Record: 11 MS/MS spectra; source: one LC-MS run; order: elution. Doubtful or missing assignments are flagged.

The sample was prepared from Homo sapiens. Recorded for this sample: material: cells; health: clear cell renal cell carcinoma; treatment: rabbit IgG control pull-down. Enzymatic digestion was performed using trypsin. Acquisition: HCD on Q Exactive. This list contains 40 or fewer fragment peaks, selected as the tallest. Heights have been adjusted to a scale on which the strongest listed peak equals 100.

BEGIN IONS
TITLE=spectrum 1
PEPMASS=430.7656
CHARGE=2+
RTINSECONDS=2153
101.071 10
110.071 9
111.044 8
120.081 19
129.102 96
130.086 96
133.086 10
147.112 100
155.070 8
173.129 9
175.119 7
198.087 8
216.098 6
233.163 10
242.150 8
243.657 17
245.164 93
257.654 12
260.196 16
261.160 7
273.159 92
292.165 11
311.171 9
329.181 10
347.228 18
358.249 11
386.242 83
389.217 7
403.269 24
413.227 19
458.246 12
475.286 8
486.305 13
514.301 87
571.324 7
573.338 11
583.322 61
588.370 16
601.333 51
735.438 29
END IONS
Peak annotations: {"y(1)": 147.112, "y(1)-NH3": 130.086, "y(1)-H2O": 129.102, "b(4)": 514.301, "b(3)": 386.242, "b(5)-H2O": 583.322, "b(5)": 601.333, "y(3)": 347.228, "y(2)": 260.196, "a(4)": 486.305, "b(4)++": 257.654, "a(3)": 358.249, "a(5)": 573.338, "b(5)-H2O++": 292.165, "immonium Q": 101.071, "QSL internal": 329.181, "QSL-H2O internal": 311.171, "y(4)": 475.286, "QS-H2O internal": 198.087, "QS internal": 216.098}
Top candidate: KQ(+0.98)KQSLK (high, 85%)

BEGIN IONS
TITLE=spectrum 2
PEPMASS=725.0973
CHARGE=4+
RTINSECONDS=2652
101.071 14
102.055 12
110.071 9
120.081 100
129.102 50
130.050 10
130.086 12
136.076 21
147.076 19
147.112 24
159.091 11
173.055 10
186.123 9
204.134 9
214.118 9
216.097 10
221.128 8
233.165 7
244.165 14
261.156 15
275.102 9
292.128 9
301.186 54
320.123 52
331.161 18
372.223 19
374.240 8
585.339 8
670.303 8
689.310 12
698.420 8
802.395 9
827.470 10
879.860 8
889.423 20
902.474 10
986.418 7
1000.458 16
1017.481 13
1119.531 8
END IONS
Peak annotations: {"y(3)": 301.186, "y(1)-H2O": 129.102, "y(1)": 147.112, "y(4)": 372.223, "immonium Q": 101.071, "immonium E": 102.055, "y(1)-NH3": 130.086, "immonium H": 110.071, "y(2)": 204.134, "y(2)-H2O": 186.123, "y(6)": 585.339, "y(7)": 698.420, "b(16)++": 879.860, "b(18)++": 986.418}
Top candidate: N(+0.98)HKEEMSQLTGQN(+0.98)SGDVNVEINVAPGK (very low, 35%); alternatively N(+0.98)HKEEMSQLTGQ(+0.98)NSGDVNVEINVAPGK (very low, 10%); alternatively N(+0.98)HKEEMSQ(+0.98)LTGQNSGDVNVEINVAPGK (very low, 10%); alternatively NHKEEMSQLTGQ(+0.98)N(+0.98)SGDVNVEINVAPGK (very low, 5%)
Too few site-determining ions to place the modification firmly.

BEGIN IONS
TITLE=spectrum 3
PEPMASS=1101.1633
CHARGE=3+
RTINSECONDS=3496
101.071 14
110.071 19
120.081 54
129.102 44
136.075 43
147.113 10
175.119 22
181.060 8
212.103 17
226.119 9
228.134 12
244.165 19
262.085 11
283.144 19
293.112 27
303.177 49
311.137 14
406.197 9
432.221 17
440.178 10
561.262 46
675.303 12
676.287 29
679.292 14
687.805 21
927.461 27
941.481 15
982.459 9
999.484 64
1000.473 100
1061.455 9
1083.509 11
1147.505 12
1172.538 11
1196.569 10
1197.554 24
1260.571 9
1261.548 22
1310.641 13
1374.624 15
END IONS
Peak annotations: {"y(8)": 1000.473, "immonium F": 120.081, "y(2)": 303.177, "y(4)": 561.262, "immonium Y": 136.075, "y(5)": 676.287, "YE internal": 293.112, "y(10)-CH4SO": 1197.554, "y(1)": 175.119, "y(10)": 1261.548, "b(12)++": 687.805, "FY-CO internal": 283.144, "PN internal": 212.103, "y(3)": 432.221, "FY internal": 311.137, "immonium Q": 101.071, "b(12)-NH3++": 679.292, "y(11)-CH4SO": 1310.641, "LN internal": 228.134, "y(9)": 1147.505, "NM(+15.99) internal": 262.085, "y(9)-CH4SO": 1083.509, "FYE internal": 440.178, "YEI internal": 406.197, "y(8)-H2O": 982.459, "b(9)": 1061.455}
Top candidate: ADNNFNKEQQNAFYEILNM(+15.99)PNLN(+0.98)EEQR picked at isotope +1 (moderate, 75%)

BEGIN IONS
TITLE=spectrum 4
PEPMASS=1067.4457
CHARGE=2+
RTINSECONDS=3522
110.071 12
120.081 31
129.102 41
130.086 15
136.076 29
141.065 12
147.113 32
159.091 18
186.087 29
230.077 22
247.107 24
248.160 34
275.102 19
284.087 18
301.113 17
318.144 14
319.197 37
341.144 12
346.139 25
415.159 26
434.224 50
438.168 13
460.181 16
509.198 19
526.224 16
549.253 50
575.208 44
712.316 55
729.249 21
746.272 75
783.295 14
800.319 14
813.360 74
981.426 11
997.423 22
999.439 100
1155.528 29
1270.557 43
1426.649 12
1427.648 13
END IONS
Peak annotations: {"y(8)": 999.439, "y(7)": 813.360, "y(6)": 712.316, "y(4)": 434.224, "y(5)": 549.253, "b(5)-H2O": 575.208, "y(11)": 1270.557, "y(1)-H2O": 129.102, "y(3)": 319.197, "y(2)": 248.160, "y(1)": 147.113, "y(10)": 1155.528, "immonium Y": 136.076, "AN internal": 186.087, "b(3)-H2O": 346.139, "ND internal": 230.077, "b(2)-H2O": 275.102, "immonium W": 159.091, "AND internal": 301.113, "b(4)-H2O": 460.181, "y(1)-NH3": 130.086, "y(13) 13C": 1427.648, "y(13)": 1426.649, "y(8)-H2O": 981.426}
Top candidate: Q(+0.98)YANDN(+0.98)GVDGVWTYDDATK (moderate, 65%); alternatively QYAN(+0.98)DN(+0.98)GVDGVWTYDDATK (very low, 15%); alternatively Q(+0.98)YANDNGVDGVWTYDDATK picked at isotope +1 (very low, 10%)

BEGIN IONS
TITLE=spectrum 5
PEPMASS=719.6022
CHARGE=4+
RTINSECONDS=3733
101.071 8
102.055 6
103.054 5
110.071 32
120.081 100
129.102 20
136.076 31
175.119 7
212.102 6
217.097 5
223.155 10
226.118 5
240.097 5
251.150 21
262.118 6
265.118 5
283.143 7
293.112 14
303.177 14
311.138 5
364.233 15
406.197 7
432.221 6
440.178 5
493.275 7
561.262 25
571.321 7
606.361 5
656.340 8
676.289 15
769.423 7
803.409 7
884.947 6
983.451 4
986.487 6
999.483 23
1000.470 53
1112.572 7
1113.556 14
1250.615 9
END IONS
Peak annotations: {"immonium F": 120.081, "y(8)": 1000.470, "immonium H": 110.071, "immonium Y": 136.076, "y(4)": 561.262, "LH internal": 251.150, "ILH internal": 364.233, "y(5)": 676.289, "y(2)": 303.177, "y(9)": 1113.556, "YE internal": 293.112, "LH-CO internal": 223.155, "y(10)": 1250.615, "immonium Q": 101.071, "YEI internal": 406.197, "y(13)++": 803.409, "y(1)": 175.119, "FY-CO internal": 283.143, "EILH internal": 493.275, "b(2)": 262.118, "y(3)": 432.221, "y(14)++": 884.947, "immonium E": 102.055, "PN internal": 212.102, "FYE internal": 440.178, "FY internal": 311.138, "YE-CO internal": 265.118}
Top candidate: FNKEQQNAFYEILHLPNLN(+0.98)EEQR (very high, 98%)

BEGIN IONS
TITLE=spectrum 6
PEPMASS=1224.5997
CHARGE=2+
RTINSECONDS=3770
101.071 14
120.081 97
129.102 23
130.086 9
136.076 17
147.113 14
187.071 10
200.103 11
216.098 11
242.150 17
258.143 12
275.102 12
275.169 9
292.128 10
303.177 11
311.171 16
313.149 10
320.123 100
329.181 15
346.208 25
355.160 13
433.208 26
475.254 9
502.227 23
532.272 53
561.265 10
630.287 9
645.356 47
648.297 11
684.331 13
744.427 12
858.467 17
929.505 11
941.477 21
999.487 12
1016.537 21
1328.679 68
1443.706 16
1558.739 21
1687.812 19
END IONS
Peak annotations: {"b(3)": 320.123, "immonium F": 120.081, "y(13)": 1328.679, "y(5)": 532.272, "y(6)": 645.356, "b(4)": 433.208, "y(3)": 346.208, "y(1)-H2O": 129.102, "y(15)": 1558.739, "y(10)": 1016.537, "IQ internal": 242.150, "y(8)": 858.467, "y(14)": 1443.706, "y(3)-NH3": 329.181, "y(1)": 147.113, "immonium Q": 101.071, "y(7)": 744.427, "y(19)-NH3++": 999.487, "y(2)-NH3": 258.143, "QS internal": 216.098, "AQ internal": 200.103, "y(9)": 929.505, "b(6)": 648.297, "a(3)": 292.128, "PSQ internal": 313.149, "b(5)": 561.265, "GE internal": 187.071, "y(1)-NH3": 130.086, "b(6)-H2O": 630.287, "y(2)": 275.169, "y(4)": 475.254}
Top candidate: N(+0.98)GFIQSLKDDPSQSANVLGEAQK picked at isotope +1 (high, 90%)

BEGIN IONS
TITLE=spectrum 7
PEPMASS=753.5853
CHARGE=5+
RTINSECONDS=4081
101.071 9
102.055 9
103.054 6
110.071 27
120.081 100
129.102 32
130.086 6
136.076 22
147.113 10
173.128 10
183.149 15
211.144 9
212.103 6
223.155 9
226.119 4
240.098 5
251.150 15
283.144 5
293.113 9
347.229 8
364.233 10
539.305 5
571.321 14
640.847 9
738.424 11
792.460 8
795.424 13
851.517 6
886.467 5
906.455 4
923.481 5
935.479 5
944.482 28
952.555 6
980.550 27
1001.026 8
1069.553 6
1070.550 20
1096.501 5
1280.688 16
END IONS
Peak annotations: {"immonium F": 120.081, "y(1)-H2O": 129.102, "y(16)++": 944.482, "immonium H": 110.071, "immonium Y": 136.076, "LH internal": 251.150, "LP-CO internal": 183.149, "y(1)": 147.113, "ILH internal": 364.233, "immonium Q": 101.071, "immonium E": 102.055, "LH-CO internal": 223.155, "LP internal": 211.144, "YE internal": 293.113, "y(3)": 347.229, "y(17)++": 1001.026, "y(7)": 792.460, "y(18)++": 1069.553, "PN internal": 212.103, "y(1)-NH3": 130.086, "y(16)-H2O++": 935.479}
Top candidate: FN(+0.98)KEQQNAFYEILHLPNLNEEQRN(+0.98)GFIQSLK (very low, 15%); alternatively FNKEQQN(+0.98)AFYEILHLPNLNEEQRN(+0.98)GFIQSLK (very low, 15%); alternatively FNKEQQNAFYEILHLPNLNEEQ(+0.98)RNGFIQSLK picked at isotope +1 (very low, 10%)

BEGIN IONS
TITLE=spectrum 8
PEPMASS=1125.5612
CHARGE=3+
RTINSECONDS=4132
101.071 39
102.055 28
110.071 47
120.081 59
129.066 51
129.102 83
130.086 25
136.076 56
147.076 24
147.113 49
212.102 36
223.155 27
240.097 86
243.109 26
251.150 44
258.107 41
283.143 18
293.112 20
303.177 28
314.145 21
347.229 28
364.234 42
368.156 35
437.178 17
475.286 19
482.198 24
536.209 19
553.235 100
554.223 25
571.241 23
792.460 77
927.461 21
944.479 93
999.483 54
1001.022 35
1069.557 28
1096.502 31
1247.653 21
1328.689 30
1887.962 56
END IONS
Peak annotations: {"b(5)-H2O": 553.235, "y(16)++": 944.479, "b(2)-H2O": 240.097, "y(1)-H2O": 129.102, "y(7)": 792.460, "immonium F": 120.081, "y(16)": 1887.962, "immonium Y": 136.076, "y(1)": 147.113, "immonium H": 110.071, "LH internal": 251.150, "ILH internal": 364.234, "b(2)": 258.107, "immonium Q": 101.071, "PN internal": 212.102, "y(17)++": 1001.022, "b(3)-H2O": 368.156, "y(22)++": 1328.689, "a(1)": 102.055, "y(18)++": 1069.557, "y(3)": 347.229, "LH-CO internal": 223.155, "QN internal": 243.109, "b(5)-NH3": 554.223, "y(1)-NH3": 130.086, "b(4)-H2O": 482.198, "b(5)": 571.241, "QNA internal": 314.145, "YE internal": 293.112, "y(4)": 475.286}
Top candidate: EQQNAFYEILHLPNLNEEQRN(+0.98)GFIQSLK picked at isotope +1 (high, 90%)

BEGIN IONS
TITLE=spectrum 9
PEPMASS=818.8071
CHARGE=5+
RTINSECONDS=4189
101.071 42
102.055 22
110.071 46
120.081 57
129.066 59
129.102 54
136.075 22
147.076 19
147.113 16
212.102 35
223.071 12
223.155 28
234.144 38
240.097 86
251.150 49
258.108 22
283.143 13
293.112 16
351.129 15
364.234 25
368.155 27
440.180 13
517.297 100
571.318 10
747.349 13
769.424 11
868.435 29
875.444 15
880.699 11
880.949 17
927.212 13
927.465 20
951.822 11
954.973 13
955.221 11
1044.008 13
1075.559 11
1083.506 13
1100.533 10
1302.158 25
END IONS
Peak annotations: {"y(5)": 517.297, "b(2)-H2O": 240.097, "immonium F": 120.081, "y(1)-H2O": 129.102, "LH internal": 251.150, "immonium H": 110.071, "immonium Q": 101.071, "y(2)": 234.144, "PN internal": 212.102, "y(23)+++": 868.435, "LH-CO internal": 223.155, "b(3)-H2O": 368.155, "ILH internal": 364.234, "y(23)++": 1302.158, "a(1)": 102.055, "immonium Y": 136.075, "b(2)": 258.108, "YE internal": 293.112, "y(1)": 147.113, "y(8)": 875.444, "y(7)": 747.349, "FYE internal": 440.180, "y(25)+++": 951.822, "y(10)": 1075.559}
Top candidate: EQQN(+0.98)AFYEILHLPNLTEEQRN(+0.98)GFIQSLKDDPSVSK (low, 45%); alternatively EQQNAFYEILHLPN(+0.98)LTEEQRN(+0.98)GFIQSLKDDPSVSK (very low, 10%); alternatively EQQN(+0.98)AFYEILHLPN(+0.98)LTEEQRNGFIQSLKDDPSVSK (very low, 10%)
Too few site-determining ions to place the modification firmly.

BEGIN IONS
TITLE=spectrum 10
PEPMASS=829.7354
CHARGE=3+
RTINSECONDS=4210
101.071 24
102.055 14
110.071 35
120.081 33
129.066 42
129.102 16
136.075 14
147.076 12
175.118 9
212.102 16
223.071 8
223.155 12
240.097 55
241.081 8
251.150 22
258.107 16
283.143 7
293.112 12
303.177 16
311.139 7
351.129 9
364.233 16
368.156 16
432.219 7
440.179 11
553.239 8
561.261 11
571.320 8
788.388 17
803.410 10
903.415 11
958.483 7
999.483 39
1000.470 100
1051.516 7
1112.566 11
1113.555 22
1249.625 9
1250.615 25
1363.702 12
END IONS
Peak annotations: {"y(8)": 1000.470, "b(2)-H2O": 240.097, "immonium H": 110.071, "immonium F": 120.081, "y(10)": 1250.615, "immonium Q": 101.071, "y(9)": 1113.555, "LH internal": 251.150, "y(6)": 788.388, "ILH internal": 364.233, "b(3)-H2O": 368.156, "b(2)": 258.107, "y(2)": 303.177, "a(1)": 102.055, "immonium Y": 136.075, "LH-CO internal": 223.155, "y(11)": 1363.702, "YE internal": 293.112, "y(4)": 561.261, "y(7)": 903.415, "FYE internal": 440.179, "y(13)++": 803.410, "y(1)": 175.118, "b(5)-H2O": 553.239, "b(2)-NH3": 241.081, "y(15)++": 958.483, "FY internal": 311.139, "FY-CO internal": 283.143, "y(3)": 432.219}
Top candidate: EQQNAFYEILHLPN(+0.98)LNEEQR picked at isotope +1 (high, 85%); alternatively EQQN(+0.98)AFYEILHLPN(+0.98)LNEEQR (very low, 5%)
The 1 Da shift has two readings: isotope or deamidation.

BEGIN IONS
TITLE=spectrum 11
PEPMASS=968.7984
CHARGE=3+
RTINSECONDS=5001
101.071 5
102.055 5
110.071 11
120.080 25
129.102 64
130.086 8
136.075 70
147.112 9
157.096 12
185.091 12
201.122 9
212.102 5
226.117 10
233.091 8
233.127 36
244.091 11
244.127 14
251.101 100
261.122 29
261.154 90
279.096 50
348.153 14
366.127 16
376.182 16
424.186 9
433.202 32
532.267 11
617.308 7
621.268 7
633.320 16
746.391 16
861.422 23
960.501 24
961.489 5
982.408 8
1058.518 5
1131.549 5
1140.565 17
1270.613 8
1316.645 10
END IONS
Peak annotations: {"a(2)": 251.101, "y(2)": 261.154, "immonium Y": 136.075, "y(1)-H2O": 129.102, "b(2)": 279.096, "PY-CO internal": 233.127, "y(4)": 433.202, "PY internal": 261.122, "y(9)": 960.501, "y(8)": 861.422, "y(6)": 633.320, "b(3)": 366.127, "y(7)": 746.391, "y(3)": 376.182, "y(2)-NH3": 244.127, "YSP internal": 348.153, "VG internal": 157.096, "SP internal": 185.091, "y(5)": 532.267, "DQ internal": 244.091, "y(12)": 1316.645, "PYY internal": 424.186, "y(1)": 147.112, "TV internal": 201.122, "y(1)-NH3": 130.086, "y(20)-NH3++": 1131.549, "immonium Q": 101.071, "y(19)++": 1058.518}
Top candidate: N(+0.98)YSPYYNTIDDLKDQIVDLTVGN(+0.98)NK (high, 95%)